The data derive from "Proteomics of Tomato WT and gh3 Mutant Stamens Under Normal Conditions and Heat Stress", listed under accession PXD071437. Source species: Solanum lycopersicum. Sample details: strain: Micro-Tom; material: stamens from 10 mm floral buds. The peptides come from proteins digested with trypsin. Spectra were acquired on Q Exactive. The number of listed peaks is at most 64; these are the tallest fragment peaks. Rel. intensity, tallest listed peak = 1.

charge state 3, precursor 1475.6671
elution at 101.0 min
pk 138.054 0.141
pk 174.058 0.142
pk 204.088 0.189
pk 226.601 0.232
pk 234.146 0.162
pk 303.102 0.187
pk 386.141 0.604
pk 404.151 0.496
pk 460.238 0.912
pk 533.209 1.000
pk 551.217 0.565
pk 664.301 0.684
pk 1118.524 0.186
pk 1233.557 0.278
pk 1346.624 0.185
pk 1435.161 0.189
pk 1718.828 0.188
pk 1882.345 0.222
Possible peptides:
1) [Acetyl]-METFLFTSESVNEGHPDKLC[Carbamidomethyl]DQVSDAVLDAC[Carbamidomethyl]LAQDPESK, probability 0.90
Chemical formula: C187H290N48O70S3 | Error: +0.5 ppm | Intensity explained: 82% | Backbone bonds with an ion: 10 of 38 | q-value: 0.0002
Fragment annotation: [(234.146, "y2+"), (460.238, "y4+"), (1118.524, "y10+"), (1233.557, "y11+"), (1346.624, "y12+"), (174.058, "b1+"), (303.102, "b2+"), (404.151, "b3+"), (551.217, "b4+"), (664.301, "b5+"), (386.141, "b3-H2O+"), (533.209, "b4-H2O+")]